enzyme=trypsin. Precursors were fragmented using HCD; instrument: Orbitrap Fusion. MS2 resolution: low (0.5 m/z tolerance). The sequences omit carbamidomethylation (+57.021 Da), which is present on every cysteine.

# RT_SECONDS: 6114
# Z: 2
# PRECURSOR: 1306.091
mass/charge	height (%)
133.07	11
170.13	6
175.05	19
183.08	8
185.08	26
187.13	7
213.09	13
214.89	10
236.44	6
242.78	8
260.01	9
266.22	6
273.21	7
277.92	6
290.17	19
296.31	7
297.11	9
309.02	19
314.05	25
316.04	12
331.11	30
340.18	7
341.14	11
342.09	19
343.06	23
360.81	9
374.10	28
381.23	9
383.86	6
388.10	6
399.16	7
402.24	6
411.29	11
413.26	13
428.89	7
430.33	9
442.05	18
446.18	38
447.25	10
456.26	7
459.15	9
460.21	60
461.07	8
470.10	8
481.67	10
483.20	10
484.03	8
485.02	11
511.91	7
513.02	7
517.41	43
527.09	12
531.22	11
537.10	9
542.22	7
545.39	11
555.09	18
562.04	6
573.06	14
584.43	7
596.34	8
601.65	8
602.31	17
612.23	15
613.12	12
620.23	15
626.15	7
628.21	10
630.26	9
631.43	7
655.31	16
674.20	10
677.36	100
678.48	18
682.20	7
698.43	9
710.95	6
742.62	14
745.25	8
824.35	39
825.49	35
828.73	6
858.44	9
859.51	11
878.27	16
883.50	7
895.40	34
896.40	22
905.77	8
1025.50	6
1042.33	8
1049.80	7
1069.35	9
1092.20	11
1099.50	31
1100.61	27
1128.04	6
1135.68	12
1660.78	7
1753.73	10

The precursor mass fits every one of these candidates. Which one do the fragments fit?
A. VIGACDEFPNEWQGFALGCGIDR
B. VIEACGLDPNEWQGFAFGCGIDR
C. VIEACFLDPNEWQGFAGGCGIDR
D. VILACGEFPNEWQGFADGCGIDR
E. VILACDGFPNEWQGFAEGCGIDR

B

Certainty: 99%
Ion assignments: 175.05 y1+ | 185.08 a2+ | 213.09 b2+ | 273.21 y2-NH3+ | 290.17 y2+ | 314.05 a3+ | 342.09 b3+ | 413.26 b4+ | 460.21 y4+ | 461.07 y4+ iso1 | 602.31 a6+ or y5-H2O+ | 612.23 b6-H2O+ | 620.23 y5+ | 630.26 b6+ | 677.36 y6+ | 678.48 y6+ iso1 | 698.43 y12-H2O++ | 824.35 y7+ | 858.44 b8+ | 878.27 y8-NH3+ | 895.40 y8+ | 896.40 y8+ iso1 | 1025.50 y9-NH3+ | 1042.33 y9+ | 1069.35 b10+ | 1099.50 y10+ | 1100.61 y10+ iso1 | 1135.68 y20++ | 1753.73 y15+